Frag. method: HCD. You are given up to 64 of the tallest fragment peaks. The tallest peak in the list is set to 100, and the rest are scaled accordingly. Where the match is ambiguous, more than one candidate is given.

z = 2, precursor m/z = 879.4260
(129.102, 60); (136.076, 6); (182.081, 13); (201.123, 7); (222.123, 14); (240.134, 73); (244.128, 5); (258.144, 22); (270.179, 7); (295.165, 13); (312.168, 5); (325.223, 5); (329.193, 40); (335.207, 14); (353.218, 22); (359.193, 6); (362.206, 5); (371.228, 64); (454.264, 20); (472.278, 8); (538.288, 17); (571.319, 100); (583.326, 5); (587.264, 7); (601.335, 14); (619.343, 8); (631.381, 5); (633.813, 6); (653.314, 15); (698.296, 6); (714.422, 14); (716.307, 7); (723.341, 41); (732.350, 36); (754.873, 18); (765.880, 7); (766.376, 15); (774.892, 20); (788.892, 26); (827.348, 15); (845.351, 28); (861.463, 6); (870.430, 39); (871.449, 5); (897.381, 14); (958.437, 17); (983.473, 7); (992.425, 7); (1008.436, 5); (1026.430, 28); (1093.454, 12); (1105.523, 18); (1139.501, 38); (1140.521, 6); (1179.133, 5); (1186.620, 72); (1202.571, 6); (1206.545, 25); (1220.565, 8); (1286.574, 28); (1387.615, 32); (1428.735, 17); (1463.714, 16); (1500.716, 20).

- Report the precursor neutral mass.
  1756.837 Da, from (m/z − 1.00728) × 2.

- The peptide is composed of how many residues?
  The peptide has 14 residues.

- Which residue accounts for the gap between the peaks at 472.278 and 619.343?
  The step is 147.065; phenylalanine (F) has residue mass 147.068 and matches it.

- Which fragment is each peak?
  y_1 +Y = 182.08, y_2 +L = 295.17, y_4 +KD = 538.29, y_5 +D = 653.31, y_7 +ED = 897.38, y_8 +E = 1026.43, y_9 +L = 1139.50, y_10 +F = 1286.57, y_11 +T = 1387.62, y_12 +L = 1500.72, b_2 +EK = 258.14, b_3 +L = 371.23, b_4 +T = 472.28, b_5 +F = 619.34, b_7 +LE = 861.46, b_9 +ED = 1105.52, b_10 +D = 1220.57, b_12++ +KD = 732.35, b_13++ +L = 788.89, b_2-H2O = 240.13, b_3-H2O = 353.22, b_4-H2O = 454.26, b_5-H2O = 601.34, b_6-H2O = 714.42, b_10-H2O = 1202.57, b_12-H2O++ = 723.34, prec-H2O++ = 870.43, int DK = 244.13, int LTF = 362.21, immonium Y = 136.08

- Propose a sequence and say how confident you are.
  EKLTFLEEDDKDLY
Est. probability: 99%

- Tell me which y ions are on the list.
  y1, y2, y4, y5, y7, y8, y9, y10, y11 and y12.